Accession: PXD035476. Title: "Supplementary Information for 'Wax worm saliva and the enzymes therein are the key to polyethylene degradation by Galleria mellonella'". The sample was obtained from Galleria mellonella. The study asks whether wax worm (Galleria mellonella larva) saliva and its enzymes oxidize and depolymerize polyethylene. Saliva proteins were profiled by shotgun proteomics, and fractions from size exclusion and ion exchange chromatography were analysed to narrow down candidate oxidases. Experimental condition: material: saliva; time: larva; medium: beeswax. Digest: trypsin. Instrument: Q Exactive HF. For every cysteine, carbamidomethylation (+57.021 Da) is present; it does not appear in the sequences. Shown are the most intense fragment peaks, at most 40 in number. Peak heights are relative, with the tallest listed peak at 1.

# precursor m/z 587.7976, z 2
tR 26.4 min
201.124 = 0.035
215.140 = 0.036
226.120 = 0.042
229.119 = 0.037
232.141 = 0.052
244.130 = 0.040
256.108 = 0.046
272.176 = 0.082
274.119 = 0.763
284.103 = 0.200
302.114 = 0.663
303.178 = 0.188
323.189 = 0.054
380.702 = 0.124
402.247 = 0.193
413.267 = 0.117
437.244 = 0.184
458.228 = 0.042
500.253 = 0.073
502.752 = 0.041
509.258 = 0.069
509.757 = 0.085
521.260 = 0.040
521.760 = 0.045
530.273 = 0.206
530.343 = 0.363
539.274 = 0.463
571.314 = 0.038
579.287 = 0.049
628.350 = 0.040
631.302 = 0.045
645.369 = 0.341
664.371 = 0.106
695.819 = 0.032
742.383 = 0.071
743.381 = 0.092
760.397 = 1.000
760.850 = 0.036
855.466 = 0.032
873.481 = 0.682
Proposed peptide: DWIDDKVAGR [almost certain]
PTMs: none
Formula: C51H79N15O17
Explained intensity: 75%
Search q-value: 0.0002
Organism: Galleria mellonella
What each peak is:
232.141	y2
303.178	y3
402.247	y4
530.343	y5
645.369	y6
323.189	y6^2
760.397	y7
380.702	y7^2
873.481	y8
437.244	y8^2
302.114	b2
742.383	y7-H2O
855.466	y8-H2O
284.103	b2-H2O
274.119	a2
579.287	parent-NH3^2
201.124	internal ID-CO
229.119	internal ID
244.130	internal DK
458.228	internal DDKV